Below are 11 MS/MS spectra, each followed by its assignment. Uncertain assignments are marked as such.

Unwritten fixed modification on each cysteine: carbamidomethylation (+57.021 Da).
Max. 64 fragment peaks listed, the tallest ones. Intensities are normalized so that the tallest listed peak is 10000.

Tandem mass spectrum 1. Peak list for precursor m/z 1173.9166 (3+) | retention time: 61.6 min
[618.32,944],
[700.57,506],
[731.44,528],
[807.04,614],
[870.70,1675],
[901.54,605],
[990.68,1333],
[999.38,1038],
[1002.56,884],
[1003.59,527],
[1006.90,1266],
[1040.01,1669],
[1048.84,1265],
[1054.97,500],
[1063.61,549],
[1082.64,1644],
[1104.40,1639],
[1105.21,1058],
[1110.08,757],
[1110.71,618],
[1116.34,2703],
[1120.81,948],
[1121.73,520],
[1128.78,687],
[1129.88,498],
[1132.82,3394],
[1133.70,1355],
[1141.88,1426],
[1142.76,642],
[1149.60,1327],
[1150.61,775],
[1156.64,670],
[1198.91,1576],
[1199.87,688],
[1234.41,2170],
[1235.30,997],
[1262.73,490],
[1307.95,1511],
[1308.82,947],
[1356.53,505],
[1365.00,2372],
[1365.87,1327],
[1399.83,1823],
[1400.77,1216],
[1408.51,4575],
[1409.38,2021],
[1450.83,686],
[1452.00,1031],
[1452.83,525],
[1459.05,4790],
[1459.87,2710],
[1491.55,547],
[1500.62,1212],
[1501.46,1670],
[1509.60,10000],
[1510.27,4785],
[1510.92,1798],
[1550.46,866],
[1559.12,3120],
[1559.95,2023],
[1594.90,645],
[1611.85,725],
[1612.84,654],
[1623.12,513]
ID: STTGAVTTGNYANWVQEKPDHLFTGLIGGTNNR
Estimated probability: 99%
Error: +2.9 ppm
Matched intensity: 30%
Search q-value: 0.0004
Residues the ladder does not order: S1-Y11, Q16-E17, P19-D20, G25-L26, I27-T30, N31-R33
Identified fragments: y6 or b7 at 618.32, y13++ at 700.57, y7 at 731.44, y16++ at 870.70, y9 at 901.54, y18++ at 999.38, y10 at 1002.56, y19++ at 1048.84, y20-H2O++ at 1132.82, y20++ at 1141.88, y11 at 1149.60, y11 M+1 at 1150.61, y21++ at 1198.91, y22++ at 1234.41, y12 at 1262.73, y13 at 1399.83, y13 M+1 at 1400.77, y26++ or b27++ at 1452.00, b30-H2O++ at 1550.46, b30++ at 1559.12, y15-NH3 at 1594.90, y15 at 1611.85, y15 M+1 at 1612.84

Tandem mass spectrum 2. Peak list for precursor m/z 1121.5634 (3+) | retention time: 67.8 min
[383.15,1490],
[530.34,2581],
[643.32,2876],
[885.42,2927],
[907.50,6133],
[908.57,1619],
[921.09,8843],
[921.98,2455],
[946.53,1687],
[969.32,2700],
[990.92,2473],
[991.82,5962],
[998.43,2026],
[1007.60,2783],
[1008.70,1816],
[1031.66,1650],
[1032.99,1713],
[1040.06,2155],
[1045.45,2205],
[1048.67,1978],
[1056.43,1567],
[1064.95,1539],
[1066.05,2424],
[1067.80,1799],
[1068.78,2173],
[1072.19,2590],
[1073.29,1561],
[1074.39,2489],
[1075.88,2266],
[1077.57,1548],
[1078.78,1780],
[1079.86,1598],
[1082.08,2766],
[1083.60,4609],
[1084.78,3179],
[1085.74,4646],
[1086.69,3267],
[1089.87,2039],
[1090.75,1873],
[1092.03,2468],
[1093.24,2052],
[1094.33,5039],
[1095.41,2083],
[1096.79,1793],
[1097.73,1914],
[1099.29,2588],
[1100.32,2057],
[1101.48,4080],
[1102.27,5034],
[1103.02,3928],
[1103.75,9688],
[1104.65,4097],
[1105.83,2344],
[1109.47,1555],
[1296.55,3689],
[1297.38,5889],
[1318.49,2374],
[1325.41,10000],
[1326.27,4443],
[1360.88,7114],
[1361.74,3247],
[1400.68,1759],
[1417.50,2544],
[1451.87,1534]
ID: (pyro)-QGTIFLAGPPLVKAATGEEVSAEDLGGADLHCR
Estimated probability: 90%
Error: +2.1 ppm
Matched intensity: 23%
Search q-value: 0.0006
Residues the ladder does not order: Q1-I4, G8-V20, S21-D24, G26-R33
Identified fragments: b4 at 383.15, b5 at 530.34, b6 at 643.32, y8 at 885.42, y27+++ or y17++ at 907.50, y9 at 998.43, b11 or y32-H2O+++ at 1078.78, y25++ or b27++ at 1296.55, y26++ at 1325.41, y27++ at 1360.88, y13 at 1400.68, y28++ at 1417.50

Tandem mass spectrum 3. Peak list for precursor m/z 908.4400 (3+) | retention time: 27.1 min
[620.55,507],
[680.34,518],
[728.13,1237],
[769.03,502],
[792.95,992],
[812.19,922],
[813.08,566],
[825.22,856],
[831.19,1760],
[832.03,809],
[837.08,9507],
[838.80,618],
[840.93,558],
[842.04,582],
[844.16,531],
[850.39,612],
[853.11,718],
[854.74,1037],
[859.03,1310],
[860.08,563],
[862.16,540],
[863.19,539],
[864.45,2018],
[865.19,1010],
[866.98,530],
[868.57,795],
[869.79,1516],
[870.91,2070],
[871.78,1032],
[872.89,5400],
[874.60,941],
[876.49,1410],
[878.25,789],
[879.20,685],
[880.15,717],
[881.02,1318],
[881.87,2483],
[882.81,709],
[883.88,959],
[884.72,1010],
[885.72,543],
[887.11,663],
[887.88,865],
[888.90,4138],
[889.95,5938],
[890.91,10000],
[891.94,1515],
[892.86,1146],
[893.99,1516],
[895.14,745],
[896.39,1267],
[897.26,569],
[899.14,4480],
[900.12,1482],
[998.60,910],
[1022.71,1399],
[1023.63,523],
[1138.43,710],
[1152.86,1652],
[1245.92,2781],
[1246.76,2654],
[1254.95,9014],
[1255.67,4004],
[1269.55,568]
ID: SQPSSLQPKSQASKPAYGNSPYWTN
Estimated probability: 99%
Error: -0.2 ppm
Matched intensity: 16%
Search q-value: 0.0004
Residues the ladder does not order: S1-Q2, P3-Q7, K9-K14, P15-A16, Y17-G18, N19-S20, P21-Y22, W23-N25
Identified fragments: b7 at 728.13, b16++ at 812.19, b8 at 825.22, y7 at 881.02, y18++ at 998.60, b20++ at 1022.71, b22++ at 1152.86, y23++ at 1254.95, y11 at 1269.55

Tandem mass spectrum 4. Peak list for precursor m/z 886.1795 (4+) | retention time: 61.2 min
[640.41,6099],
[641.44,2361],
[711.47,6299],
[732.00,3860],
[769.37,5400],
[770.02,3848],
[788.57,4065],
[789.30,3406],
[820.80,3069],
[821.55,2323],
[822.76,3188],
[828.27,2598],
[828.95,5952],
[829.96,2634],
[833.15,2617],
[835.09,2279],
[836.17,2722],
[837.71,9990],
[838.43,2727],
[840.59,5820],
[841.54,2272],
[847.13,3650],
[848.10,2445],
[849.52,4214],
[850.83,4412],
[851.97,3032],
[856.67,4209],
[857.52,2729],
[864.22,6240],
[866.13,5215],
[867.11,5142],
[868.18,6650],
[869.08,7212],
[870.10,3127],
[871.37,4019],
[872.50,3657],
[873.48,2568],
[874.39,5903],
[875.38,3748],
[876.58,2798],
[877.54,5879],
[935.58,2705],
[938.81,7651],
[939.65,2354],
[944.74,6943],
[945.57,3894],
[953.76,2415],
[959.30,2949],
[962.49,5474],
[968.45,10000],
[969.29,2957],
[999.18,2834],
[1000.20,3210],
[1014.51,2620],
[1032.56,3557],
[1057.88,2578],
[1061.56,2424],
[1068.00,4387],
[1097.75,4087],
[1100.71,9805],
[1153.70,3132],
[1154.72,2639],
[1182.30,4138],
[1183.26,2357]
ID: (ac)-MDSKYQCVKLNDGHFMPVLGFGTYAPAEVPK
Estimated probability: 90%
Error: +0.3 ppm
Matched intensity: 15%
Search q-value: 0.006
Residues the ladder does not order: M1-Y5, Q6-M16, P17-L19, G20-F21, G22-T23, P26-K31
Identified fragments: y6 at 640.41, y6 M+1 at 641.44, y7 at 711.47, y8 at 874.39, y8 M+1 at 875.38, y26+++ at 959.30, b16++ at 999.18, y10-H2O at 1014.51, y10 at 1032.56, b19++ at 1153.70

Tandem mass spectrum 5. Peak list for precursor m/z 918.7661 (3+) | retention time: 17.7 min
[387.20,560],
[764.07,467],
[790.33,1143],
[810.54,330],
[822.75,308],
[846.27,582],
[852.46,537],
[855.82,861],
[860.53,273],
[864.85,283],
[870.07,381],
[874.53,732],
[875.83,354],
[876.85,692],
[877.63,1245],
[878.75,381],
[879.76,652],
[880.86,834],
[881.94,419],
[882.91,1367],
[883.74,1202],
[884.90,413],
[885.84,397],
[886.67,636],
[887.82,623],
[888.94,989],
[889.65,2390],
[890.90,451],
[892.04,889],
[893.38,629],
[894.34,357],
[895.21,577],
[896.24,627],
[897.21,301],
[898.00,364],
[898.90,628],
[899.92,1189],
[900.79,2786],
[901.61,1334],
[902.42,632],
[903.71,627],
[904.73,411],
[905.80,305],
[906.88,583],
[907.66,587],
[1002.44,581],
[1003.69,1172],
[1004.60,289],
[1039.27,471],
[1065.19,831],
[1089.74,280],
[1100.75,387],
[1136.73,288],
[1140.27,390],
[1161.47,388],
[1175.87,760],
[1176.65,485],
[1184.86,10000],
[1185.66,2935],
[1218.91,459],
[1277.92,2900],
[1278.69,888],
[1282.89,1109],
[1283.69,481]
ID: SLGEPAAGEGSAKRSQPEPGVADEDQTA
Estimated probability: 99%
Error: +0.9 ppm
Matched intensity: 36%
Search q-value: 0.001
Residues the ladder does not order: S1-L2, G3-E4, P5-A6, G8-S11, A12-Q16, P17-E18, P19-V21, D23-Q26, T27-A28
Identified fragments: b4 at 387.20, b16++ at 764.07, y24+++ at 790.33, y17++ at 899.92, y10 at 1002.44, b21++ at 1003.69, b22++ at 1039.27, y21++ at 1065.19, y22++ at 1100.75, y24++ at 1184.86, y26++ at 1277.92, b26++ at 1282.89

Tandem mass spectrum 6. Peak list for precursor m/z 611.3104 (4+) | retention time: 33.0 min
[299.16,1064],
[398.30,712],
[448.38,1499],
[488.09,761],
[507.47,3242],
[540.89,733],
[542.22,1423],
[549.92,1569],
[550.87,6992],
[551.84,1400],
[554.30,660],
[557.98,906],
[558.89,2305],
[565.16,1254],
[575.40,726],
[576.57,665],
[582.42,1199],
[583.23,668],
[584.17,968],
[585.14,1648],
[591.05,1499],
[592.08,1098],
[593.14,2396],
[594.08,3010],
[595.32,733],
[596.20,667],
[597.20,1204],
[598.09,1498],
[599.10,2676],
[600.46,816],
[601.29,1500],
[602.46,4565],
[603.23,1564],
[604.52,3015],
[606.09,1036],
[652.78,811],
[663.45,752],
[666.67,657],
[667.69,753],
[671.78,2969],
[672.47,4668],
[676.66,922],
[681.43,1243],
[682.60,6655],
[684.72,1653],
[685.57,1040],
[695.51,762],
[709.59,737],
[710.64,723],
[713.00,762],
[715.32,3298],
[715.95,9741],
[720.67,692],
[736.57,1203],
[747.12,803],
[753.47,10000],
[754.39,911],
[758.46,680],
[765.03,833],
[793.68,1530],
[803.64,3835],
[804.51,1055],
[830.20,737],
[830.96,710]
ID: ANLVKNGCGGEIESPASSFHVLR
Estimated probability: 99%
Error: +0.1 ppm
Matched intensity: 33%
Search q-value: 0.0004
Residues the ladder does not order: A1-N2, K5-C8, I12-S14, P15-S17, S18-R23
Identified fragments: b3 at 299.16, b4 at 398.30, y9++ at 507.47, b11++ at 550.87, b13++ or y12++ at 671.78, y19+++ at 682.60, b14++ at 715.32, y13++ at 736.57, y21+++ at 753.47, y6 at 758.46, y14++ at 765.03, y15++ at 793.68

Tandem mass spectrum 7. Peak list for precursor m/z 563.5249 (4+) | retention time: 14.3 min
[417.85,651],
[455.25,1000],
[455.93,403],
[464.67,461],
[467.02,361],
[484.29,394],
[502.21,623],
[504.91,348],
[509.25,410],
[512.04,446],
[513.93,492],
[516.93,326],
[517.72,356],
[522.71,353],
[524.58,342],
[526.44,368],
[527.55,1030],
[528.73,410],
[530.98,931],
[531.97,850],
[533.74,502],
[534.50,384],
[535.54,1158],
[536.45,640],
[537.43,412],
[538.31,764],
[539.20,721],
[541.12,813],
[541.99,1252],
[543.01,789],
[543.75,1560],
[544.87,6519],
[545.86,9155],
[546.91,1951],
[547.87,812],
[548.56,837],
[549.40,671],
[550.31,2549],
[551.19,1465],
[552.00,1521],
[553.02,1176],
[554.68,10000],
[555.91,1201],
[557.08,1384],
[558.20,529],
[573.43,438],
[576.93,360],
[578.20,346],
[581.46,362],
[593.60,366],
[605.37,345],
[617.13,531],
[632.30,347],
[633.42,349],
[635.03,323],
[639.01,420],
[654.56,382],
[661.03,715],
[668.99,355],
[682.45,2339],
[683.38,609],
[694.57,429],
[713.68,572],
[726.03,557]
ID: (pyro)-QNM(ox)AIYNPTMGVSVLPPYEK
Estimated probability: 80%
Not ruled out: (pyro)-QNMAIYNPTM(ox)GVSVLPPYEK (confidence 10%)
The fragments leave the site open.
Identified fragments, taking the likeliest candidate: y10++ at 544.87, b5 at 557.08, b5 M+1 at 558.20, y5 at 633.42

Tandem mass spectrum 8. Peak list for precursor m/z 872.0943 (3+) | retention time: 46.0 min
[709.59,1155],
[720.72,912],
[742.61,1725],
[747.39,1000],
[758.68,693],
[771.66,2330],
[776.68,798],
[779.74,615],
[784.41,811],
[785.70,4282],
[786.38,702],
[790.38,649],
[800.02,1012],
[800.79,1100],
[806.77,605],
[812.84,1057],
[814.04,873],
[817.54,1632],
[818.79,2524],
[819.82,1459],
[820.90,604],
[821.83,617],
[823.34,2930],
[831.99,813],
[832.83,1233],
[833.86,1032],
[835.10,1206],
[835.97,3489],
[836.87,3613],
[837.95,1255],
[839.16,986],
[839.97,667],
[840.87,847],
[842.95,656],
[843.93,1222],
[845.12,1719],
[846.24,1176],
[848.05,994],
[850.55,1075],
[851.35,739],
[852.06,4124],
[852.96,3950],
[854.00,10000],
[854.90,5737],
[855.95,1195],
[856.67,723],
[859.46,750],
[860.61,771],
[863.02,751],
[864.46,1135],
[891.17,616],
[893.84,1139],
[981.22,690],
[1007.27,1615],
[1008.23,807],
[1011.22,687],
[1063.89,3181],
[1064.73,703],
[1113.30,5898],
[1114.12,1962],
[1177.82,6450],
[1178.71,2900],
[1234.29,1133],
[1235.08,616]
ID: TGTVKSVHCQAGDTVGEGDLLVELE
Estimated probability: 90%
Error: +0.7 ppm
Matched intensity: 25%
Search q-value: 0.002
Residues the ladder does not order: T1-V15, G18-L20
Identified fragments: b15++ at 771.66, b23+++ or y22+++ at 785.70, b16++ at 800.02, b17++ at 864.46, b20++ at 1007.27, b21++ at 1063.89, b22++ at 1113.30, b23++ at 1177.82, b24++ at 1234.29

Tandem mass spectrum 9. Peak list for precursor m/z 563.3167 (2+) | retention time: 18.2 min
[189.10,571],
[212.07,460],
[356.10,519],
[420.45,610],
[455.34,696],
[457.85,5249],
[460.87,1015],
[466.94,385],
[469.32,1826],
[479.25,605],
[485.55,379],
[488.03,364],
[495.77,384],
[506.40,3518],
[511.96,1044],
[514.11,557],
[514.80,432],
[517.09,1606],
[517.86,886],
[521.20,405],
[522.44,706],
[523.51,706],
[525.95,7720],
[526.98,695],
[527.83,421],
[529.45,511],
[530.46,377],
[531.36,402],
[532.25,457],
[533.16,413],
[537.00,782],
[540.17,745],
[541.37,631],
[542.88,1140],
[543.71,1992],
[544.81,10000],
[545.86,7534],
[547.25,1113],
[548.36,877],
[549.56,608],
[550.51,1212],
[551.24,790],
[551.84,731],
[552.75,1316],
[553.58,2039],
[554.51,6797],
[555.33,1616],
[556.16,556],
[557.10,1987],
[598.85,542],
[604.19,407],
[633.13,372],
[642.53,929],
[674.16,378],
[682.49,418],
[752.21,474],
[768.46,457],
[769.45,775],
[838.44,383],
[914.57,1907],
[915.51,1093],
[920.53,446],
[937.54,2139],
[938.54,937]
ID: NPPGGKSSLVLG
Estimated probability: 99%
Error: -0.1 ppm
Matched intensity: 38%
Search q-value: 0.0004
Residues the ladder does not order: P3-K6, S7-L9
Identified fragments: y2 at 189.10, b2 at 212.07, y10++ at 457.85, b10++ at 469.32, y11++ at 506.40, b11++ at 525.95, b6 at 551.24, prec-H2O++ at 554.51, b9 at 838.44, y10 at 914.57, y10 M+1 at 915.51, b10-NH3 at 920.53, b10 at 937.54, b10 M+1 at 938.54

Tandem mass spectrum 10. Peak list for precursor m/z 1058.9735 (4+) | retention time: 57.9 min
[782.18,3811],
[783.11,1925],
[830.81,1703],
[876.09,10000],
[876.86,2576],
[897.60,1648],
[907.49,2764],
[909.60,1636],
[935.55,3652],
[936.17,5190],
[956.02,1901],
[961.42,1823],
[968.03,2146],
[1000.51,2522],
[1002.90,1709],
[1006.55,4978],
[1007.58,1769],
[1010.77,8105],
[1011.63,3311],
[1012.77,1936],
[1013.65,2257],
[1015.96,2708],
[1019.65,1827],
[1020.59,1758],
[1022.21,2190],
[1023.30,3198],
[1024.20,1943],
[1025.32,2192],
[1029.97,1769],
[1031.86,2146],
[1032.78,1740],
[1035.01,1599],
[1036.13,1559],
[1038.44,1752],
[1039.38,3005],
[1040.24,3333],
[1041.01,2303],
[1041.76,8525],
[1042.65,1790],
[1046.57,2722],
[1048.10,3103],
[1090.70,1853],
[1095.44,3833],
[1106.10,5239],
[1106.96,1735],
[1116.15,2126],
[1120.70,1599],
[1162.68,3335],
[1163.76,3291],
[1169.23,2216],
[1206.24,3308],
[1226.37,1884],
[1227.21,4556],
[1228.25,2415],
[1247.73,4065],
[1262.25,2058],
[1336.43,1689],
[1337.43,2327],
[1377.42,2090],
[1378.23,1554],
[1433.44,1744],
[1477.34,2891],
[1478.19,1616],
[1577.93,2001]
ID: (ac)-MWKASAGHAVSIAQDDAGADDWETDPDFVNDVSEKEQR
Estimated probability: 90%
Error: -0.4 ppm
Matched intensity: 5%
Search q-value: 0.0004
Residues the ladder does not order: M1-Q14, A17-A19, D20-D25, P26-R38
Identified fragments: y19++ at 1162.68, y22++ at 1262.25, b25++ at 1336.43, y24++ at 1377.42

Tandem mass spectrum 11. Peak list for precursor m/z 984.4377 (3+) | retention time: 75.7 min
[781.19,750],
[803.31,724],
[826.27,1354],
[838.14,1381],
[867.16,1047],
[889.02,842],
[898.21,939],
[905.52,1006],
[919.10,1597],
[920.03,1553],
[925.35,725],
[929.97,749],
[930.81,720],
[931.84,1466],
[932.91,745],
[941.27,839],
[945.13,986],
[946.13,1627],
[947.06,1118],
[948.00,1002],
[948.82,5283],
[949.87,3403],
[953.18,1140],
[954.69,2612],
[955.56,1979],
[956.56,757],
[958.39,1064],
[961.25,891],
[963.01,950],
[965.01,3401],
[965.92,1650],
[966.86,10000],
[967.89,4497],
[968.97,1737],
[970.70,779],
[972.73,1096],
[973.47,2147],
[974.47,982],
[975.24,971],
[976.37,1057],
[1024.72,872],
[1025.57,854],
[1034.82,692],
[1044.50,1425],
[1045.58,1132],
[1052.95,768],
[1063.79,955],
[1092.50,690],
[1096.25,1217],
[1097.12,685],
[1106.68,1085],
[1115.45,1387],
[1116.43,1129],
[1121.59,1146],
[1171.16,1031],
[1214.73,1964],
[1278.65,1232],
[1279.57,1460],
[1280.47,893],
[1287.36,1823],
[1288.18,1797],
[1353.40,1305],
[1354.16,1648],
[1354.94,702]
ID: VFDYSEYWEGARGLYAAFDCTATMK
Estimated probability: 99%
Error: -1.0 ppm
Matched intensity: 21%
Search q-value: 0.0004
Residues the ladder does not order: V1-F2, D3-Y7, W8-E9, G10-A11, R12-L14, D19-K25
Identified fragments: y14++ at 803.31, y7 at 826.27, y16++ at 867.16, b15++ at 919.10, b16++ at 954.69, y8 at 973.47, y8 M+1 at 974.47, y18++ at 1024.72, y9 at 1044.50, y9 M+1 at 1045.58, b18++ at 1063.79, y10 at 1115.45, y10 M+1 at 1116.43, y11 at 1278.65, y23++ at 1353.40

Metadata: Species listed for the study: Homo sapiens and Mus musculus. Recorded for this sample: treatment: ITGAV immunoprecipitation; extract: anti-ITGAV pull-down with streptavidin magnetic beads. Proteins were cut into peptides with trypsin. Acquired on Orbitrap Fusion Lumos with CID. Fragments were measured at unit resolution, so match them within 0.5 m/z.